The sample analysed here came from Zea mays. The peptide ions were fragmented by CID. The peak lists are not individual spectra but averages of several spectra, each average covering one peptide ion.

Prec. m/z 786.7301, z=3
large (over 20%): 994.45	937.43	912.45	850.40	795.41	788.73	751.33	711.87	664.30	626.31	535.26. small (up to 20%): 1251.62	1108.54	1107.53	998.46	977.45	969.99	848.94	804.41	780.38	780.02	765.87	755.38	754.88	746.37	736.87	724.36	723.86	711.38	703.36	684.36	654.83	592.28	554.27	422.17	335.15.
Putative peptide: TGNFIHQ(+0.98)LPLEIGSVSEISC(+57.02)R
Assignment confidence: 0.60
Also possible: TGN(+0.98)FIHQLPLEIGSVSEISC(+57.02)R, probability 0.35
The peaks do not settle the modification site.
Fragment assignments for the leading candidate:
- 335.15: y2
- 422.17: y3
- 535.26: y4
- 554.27: y10++
- 626.31: b11++
- 664.30: y5
- 711.38: b13++
- 711.87: b13++ iso1
- 723.86: y13++
- 724.36: y13++ iso1
- 746.37: b14-NH3++
- 751.33: y6
- 754.88: b14++
- 755.38: b14++ iso1
- 795.41: b15-H2O++
- 804.41: b15++
- 850.40: y7
- 912.45: b8
- 937.43: y8
- 969.99: y17++
- 994.45: y9
- 1107.53: y10
- 1108.54: y10 iso1
- 1251.62: b11